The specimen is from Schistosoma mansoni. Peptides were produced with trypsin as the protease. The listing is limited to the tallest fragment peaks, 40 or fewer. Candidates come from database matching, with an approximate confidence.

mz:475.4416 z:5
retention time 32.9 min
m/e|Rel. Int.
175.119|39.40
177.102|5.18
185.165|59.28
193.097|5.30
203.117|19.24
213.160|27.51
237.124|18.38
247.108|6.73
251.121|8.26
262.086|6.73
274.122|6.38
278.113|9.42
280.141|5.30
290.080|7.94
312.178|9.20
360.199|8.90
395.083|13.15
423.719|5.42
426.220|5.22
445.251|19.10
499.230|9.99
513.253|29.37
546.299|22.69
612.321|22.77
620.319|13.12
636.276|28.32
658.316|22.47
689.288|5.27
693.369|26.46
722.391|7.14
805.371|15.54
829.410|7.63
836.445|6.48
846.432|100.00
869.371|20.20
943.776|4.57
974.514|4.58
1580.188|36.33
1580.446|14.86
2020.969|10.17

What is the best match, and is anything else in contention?
LVLC[Carbamidomethyl]ETYNYDKKPHVSNHR, 0.99

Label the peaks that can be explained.
y1+ 175.12
y2+ 312.18
y3+ 426.22
y4+ 513.25
y5+ 612.32
y7+ 846.43
y7++ 423.72
y13++ 829.41
b2+ 213.16
a2+ 185.17
C[Carbamidomethyl]E-CO internal 262.09
LC[Carbamidomethyl] internal 274.12
YN internal 278.11
C[Carbamidomethyl]E internal 290.08

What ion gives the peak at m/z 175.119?
The ion at m/z 175.119 is y1+, corresponding to the last residue (R), charge 1+.

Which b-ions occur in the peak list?
b2.